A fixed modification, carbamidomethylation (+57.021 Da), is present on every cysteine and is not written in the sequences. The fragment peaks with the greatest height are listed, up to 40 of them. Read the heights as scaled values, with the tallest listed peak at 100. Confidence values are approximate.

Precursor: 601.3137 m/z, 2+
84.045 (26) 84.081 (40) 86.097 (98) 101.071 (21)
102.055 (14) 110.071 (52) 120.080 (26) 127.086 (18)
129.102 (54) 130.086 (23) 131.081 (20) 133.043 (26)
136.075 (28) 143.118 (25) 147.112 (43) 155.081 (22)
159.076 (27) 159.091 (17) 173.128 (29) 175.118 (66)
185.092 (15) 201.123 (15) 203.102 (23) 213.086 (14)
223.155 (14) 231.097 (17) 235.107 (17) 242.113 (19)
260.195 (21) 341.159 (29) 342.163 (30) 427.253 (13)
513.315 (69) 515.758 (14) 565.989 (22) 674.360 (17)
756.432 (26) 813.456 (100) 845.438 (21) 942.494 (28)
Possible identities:
1) SATEGGSVPQIR (very strong, 99%)
Modified residues: none
Chemical formula: C49H84N16O19
Error: +2.5 ppm
Intensity explained: 43%
Cleavages seen: 6 of 11
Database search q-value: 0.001
Taxon: Mus musculus
Measured neutral mass: 1200.613 Da
Stretches of unproven order: S1-A2, G6-V8, P9-I11
Marked peaks: 175.118 is y1; 513.315 is y4; 756.432 is y7; 813.456 is y8; 942.494 is y9; 159.076 is b2; 242.113 is b3-18; 131.081 is a2; 84.045 is imm E-18; 86.097 is imm L/I; 101.071 is imm Q; 102.055 is imm E

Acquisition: This sample is of Mus musculus origin. The sample: genotype: wild type. The digest was prepared with trypsin. Instrument: Q Exactive Plus; fragmentation: HCD.